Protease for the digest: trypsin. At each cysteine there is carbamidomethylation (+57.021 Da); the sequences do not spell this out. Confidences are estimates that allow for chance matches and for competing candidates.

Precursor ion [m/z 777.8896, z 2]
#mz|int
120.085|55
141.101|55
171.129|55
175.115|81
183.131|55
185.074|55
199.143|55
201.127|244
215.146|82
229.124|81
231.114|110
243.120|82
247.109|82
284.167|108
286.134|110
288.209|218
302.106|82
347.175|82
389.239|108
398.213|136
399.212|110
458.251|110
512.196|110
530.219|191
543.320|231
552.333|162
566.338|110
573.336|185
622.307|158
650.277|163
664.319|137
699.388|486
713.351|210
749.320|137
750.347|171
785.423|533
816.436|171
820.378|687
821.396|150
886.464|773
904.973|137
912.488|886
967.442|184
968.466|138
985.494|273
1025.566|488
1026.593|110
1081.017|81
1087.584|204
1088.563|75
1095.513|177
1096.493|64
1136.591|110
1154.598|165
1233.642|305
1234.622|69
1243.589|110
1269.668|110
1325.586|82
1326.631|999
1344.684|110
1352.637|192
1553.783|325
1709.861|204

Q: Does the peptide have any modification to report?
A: No reportable modification.

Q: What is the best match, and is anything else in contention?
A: DIGDEINVFYTIR - 99%

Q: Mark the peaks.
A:
mz,ion
175.115,y1
201.127,a2
229.124,b2
286.134,b3
288.209,y2
389.239,y3
512.196,b5-H2O
530.219,b5
552.333,y4
699.388,y5
912.488,y7
985.494,b9-H2O
1025.566,y8
1136.591,y9-H2O
1154.598,y9
1269.668,y10
1326.631,y11

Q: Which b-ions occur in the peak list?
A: b2, b3 and b5.

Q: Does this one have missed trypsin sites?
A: Count: 0.

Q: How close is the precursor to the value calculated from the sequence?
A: Expected m/z 777.8936; deviation -5.1 ppm.